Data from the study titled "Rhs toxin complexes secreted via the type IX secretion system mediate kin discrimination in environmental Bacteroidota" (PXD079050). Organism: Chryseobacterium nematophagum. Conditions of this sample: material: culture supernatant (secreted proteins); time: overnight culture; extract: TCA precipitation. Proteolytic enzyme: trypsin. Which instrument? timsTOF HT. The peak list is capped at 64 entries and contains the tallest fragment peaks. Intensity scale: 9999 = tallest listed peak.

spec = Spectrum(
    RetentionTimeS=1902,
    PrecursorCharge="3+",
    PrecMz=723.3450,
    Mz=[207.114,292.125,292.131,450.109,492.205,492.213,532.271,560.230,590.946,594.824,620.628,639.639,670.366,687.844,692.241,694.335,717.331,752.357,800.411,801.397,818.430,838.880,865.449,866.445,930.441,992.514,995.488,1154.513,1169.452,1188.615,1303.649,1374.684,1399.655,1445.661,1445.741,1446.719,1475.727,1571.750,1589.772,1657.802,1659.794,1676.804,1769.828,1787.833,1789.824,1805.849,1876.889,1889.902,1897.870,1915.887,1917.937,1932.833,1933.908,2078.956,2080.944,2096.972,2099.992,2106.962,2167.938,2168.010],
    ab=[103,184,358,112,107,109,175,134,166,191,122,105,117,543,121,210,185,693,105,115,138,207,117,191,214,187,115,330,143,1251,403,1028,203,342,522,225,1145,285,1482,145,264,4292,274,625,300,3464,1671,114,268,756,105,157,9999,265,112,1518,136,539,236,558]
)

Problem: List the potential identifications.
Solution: AYGAESNTADLQEMNIERR (confident, 99%)

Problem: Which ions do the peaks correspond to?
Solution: 207.114 = a2, 292.131 = b3, 492.213 = b5, 670.366 = y5-NH3, 687.844 = y11++, 717.331 = precursor-H2O+++, 818.430 = y6, 930.441 = y7-NH3, 1188.615 = y9, 1303.649 = y10, 1374.684 = y11, 1475.727 = y12, 1571.750 = y13-H2O, 1589.772 = y13, 1659.794 = y14-NH3, 1676.804 = y14, 1787.833 = y15-H2O, 1805.849 = y15, 1876.889 = y16, 1915.887 = y17-H2O, 1933.908 = y17, 2078.956 = y18-H2O, 2096.972 = y18, 2168.010 = precursor